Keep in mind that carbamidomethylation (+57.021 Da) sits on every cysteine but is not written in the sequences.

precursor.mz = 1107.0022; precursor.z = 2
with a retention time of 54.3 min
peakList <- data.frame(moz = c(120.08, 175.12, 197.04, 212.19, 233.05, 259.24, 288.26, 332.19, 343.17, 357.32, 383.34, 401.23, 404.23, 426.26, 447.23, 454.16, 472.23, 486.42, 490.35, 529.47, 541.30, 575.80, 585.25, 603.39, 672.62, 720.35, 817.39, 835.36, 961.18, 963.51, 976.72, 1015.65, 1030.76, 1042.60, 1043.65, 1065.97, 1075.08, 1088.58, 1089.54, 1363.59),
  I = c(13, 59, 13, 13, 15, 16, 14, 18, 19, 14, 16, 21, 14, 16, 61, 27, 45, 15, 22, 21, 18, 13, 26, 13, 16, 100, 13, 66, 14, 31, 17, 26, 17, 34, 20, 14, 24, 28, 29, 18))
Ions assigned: y7 (720.35), y8 (835.36), y4 (447.23), y1 (175.12), b5-H2O (472.23), y20++ (1042.60), y9 (963.51), b6-H2O (585.25), b5 (490.35), b4-H2O (401.23), b3 (332.19), y13 (1363.59), y2-NH3 (259.24), a2 (233.05), b6 (603.39), imm. F (120.08), y8-H2O (817.39)
Hits:
1. EMASALSCPVGFKN(+0.98)GTDGNTR (very strong)
PTMs: deamidation on N14 | Bond coverage: 10 of 20 | Neutral mass: 2211.990 Da

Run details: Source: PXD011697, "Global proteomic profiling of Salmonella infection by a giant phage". The specimen is from Salmonella phage SPN3US. Sample details: material: cells; medium: M9CA medium with glucose. Proteins were proteolysed with trypsin. Instrument = Orbitrap Fusion Lumos. Fragments were measured at unit resolution, so match them within 0.5 m/z.